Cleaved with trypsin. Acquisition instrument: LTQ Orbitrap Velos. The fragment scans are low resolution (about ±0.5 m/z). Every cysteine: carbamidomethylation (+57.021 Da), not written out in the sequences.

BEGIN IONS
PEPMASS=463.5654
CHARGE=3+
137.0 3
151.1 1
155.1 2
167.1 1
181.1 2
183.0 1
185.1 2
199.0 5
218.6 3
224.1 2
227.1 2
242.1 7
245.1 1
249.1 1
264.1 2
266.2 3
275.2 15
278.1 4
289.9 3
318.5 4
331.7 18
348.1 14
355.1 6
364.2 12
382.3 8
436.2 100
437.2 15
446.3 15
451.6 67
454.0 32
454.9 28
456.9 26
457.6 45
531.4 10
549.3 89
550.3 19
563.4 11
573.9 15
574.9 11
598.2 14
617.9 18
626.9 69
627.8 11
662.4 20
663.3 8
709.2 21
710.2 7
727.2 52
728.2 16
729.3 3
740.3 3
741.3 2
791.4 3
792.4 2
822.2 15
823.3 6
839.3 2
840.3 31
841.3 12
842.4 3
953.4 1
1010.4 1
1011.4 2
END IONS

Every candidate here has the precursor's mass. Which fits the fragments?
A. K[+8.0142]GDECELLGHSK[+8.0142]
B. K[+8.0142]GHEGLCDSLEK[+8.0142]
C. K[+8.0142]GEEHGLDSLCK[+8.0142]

Option: A; peptide: K[+8.0142]GDECELLGHSK[+8.0142]. In terms of matched b and y ions, the counts are 18 for A, 6 for B and 4 for C.

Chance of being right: 99%
Marked peaks:
- 137.0: y1-H2O
- 155.1: y1
- 218.6: y4 2+
- 224.1: y2-H2O
- 242.1: y2
- 275.2: y5 2+
- 331.7: y6 2+
- 364.2: b6 2+
- 436.2: y4
- 437.2: y4 isotope
- 457.6: precursor-H2O 3+
- 549.3: y5
- 550.3: y5 isotope
- 598.2: b5 or y10 2+
- 617.9: b11 2+ or y11-H2O 2+
- 626.9: y11 2+
- 662.4: y6
- 663.3: y6 isotope
- 709.2: b6-H2O
- 727.2: b6
- 728.2: b6 isotope
- 791.4: y7
- 792.4: y7 isotope
- 822.2: b7-H2O
- 840.3: b7
- 841.3: b7 isotope
- 953.4: b8
- 1010.4: b9